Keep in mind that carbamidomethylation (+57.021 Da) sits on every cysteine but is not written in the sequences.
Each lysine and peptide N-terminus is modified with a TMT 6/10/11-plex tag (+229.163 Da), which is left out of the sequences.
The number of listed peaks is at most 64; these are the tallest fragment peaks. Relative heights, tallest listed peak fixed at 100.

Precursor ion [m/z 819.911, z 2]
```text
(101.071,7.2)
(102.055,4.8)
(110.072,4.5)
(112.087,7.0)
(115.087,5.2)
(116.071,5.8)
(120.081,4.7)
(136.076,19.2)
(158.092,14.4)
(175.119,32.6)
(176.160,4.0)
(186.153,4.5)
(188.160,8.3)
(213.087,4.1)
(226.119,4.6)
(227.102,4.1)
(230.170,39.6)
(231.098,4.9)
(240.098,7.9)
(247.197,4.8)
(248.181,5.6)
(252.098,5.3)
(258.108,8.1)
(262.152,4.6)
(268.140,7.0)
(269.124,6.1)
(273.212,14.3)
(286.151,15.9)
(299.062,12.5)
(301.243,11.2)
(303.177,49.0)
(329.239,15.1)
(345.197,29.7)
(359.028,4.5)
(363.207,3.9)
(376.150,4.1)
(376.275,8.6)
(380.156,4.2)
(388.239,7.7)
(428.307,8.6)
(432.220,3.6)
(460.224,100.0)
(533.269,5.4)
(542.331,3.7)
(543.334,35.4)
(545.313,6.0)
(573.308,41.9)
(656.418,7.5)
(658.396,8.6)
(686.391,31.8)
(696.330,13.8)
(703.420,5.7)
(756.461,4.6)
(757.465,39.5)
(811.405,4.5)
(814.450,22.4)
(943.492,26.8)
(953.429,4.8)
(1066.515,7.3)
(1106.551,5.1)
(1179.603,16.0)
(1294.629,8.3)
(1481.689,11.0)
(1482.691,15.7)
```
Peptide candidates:
#1 DDLLQEYTEQR (confidence 99%)
Modified residues: only the fixed ones | Elemental formula: C67[13C]4H112N17[15N]O26 | Calculated mass: 1637.8100 Da | Cleavages seen: 10 of 10 | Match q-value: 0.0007 | Protein: Supervillin (Svil, Q8K4L3) | Taxon: Mus musculus | Precursor neutral mass: 1637.807 Da
Fragment matches: Q immonium = 101.071 | E immonium = 102.055 | R-NH3 immonium = 112.087 | Y immonium = 136.076 | y1-NH3 = 158.092 | y1 = 175.119 | internal TE-H2O = 213.087 | cleaved tag = 230.170 | internal TE = 231.098 | internal QE-H2O = 240.098 | internal QE = 258.108 | y2-NH3 = 286.151 | y2 = 303.177 | b1 = 345.197 | y3 = 432.220 | b2 = 460.224 | y4 = 533.269 | a3 = 545.313 | b3 = 573.308 | a4 = 658.396 | b4 = 686.391 | y5 = 696.330 | prec-NH3^2 = 811.405 | b5 = 814.450 | b6 = 943.492 | y7 = 953.429 | y8 = 1066.515 | b7 = 1106.551 | y9 = 1179.603 | y10 = 1294.629

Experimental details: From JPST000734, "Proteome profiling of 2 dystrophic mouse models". In terms of species, the sample is from Mus musculus. The sample: strain: C57BL/6 background; material: tibialis anterior muscle; health: mixed: healthy and Duchenne muscular dystrophy models; multiplexed genotypes: wild type, mdx, mdx52 (3 mice each); fraction: IEF fraction 07. enzyme=trypsin. Instrument: Q Exactive (fragmentation by HCD).